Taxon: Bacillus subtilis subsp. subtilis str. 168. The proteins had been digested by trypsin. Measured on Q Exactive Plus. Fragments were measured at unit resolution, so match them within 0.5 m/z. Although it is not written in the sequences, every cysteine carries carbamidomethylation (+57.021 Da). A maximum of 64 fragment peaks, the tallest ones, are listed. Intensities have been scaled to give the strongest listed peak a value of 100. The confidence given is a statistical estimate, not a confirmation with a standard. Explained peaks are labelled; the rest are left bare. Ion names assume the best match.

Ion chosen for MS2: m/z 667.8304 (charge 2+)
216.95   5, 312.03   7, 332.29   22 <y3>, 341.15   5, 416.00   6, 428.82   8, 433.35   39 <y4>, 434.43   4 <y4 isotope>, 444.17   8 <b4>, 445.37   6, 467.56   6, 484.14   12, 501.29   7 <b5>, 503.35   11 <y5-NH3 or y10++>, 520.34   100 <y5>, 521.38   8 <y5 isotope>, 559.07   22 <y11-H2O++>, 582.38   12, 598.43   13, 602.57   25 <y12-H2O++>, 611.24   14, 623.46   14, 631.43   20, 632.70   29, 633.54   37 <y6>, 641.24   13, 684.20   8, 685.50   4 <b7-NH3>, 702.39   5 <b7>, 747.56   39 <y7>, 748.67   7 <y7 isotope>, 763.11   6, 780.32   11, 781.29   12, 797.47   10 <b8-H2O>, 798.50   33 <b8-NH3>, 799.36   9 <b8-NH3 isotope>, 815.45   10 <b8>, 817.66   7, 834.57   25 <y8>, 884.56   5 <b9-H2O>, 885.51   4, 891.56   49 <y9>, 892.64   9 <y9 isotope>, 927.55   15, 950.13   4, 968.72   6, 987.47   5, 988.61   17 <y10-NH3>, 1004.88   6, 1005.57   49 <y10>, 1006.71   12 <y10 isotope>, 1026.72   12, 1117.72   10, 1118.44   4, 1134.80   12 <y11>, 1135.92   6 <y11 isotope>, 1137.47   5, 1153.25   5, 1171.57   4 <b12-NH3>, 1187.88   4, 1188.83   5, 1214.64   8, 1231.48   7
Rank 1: LSENGSNLSTGQK (prob. 0.99)
PTMs: none | Calculated mass: 1333.6474 Da | Intensity explained: 65% | Cleavages seen: 9 of 12 | Source protein: SPbeta prophage-derived sublancin-168-processing and transport ATP-binding protein SunT (sunT, P68579) | Species: Bacillus subtilis